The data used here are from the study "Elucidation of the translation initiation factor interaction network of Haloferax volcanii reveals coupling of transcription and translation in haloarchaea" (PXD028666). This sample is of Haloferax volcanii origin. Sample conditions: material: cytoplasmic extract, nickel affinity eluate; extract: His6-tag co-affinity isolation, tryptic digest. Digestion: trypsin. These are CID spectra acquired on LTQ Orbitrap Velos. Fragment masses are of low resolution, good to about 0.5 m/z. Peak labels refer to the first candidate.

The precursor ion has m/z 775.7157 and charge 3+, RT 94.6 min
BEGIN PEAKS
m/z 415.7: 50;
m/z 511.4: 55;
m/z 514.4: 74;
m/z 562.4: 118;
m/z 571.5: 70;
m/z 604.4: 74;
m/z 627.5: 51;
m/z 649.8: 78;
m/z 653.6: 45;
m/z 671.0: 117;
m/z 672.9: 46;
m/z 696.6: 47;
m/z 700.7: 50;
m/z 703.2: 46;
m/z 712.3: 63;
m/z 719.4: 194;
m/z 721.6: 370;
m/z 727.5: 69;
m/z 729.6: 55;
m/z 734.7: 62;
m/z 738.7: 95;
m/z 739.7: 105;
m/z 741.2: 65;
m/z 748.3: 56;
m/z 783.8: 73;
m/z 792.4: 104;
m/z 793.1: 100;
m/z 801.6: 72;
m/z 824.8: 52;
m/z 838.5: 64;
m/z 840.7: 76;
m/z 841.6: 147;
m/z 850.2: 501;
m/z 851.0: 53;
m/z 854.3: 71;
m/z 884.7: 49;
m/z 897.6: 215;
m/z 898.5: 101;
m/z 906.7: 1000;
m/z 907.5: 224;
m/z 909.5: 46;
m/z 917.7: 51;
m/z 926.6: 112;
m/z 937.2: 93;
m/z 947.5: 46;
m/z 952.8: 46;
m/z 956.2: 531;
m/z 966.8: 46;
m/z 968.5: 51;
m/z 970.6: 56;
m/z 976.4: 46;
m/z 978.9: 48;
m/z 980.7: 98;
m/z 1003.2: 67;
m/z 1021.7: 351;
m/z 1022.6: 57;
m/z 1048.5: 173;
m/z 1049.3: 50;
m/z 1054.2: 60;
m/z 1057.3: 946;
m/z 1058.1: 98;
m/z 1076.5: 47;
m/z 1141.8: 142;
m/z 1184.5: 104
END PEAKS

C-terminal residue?
Arginine (R).

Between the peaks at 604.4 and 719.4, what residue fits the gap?
Delta = 115.0; match: aspartate (D) (residue mass 115.0).

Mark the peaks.
604.4 (y5) | 719.4 (y6) | 1184.5 (y10) | 671.0 (y11^2) | 721.6 (y12^2) | 792.4 (y14^2) | 850.2 (y15^2) | 906.7 (y16^2) | 956.2 (y17^2) | 1057.3 (y19^2) | 514.4 (b5) | 627.5 (b6) | 884.7 (b9) | 1141.8 (b11) | 571.5 (b11^2) | 738.7 (b14^2) | 897.6 (y16-18^2) | 562.4 (b11-18^2) | 1021.7 (y18^2 or y9)

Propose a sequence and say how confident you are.
* LVAMVLDAATRYNGMDETAQR	very high, 99%

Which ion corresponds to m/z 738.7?
You are looking at b14^2 at m/z 738.7, which corresponds to the first 14 residues (LVAMVLDAATRYNG), charge 2+.

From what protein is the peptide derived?
Aldo/keto reductase (JK351_04475, A0A8T5CLV1), residues 255 to 275 (not unique: other genes encoding it, 1).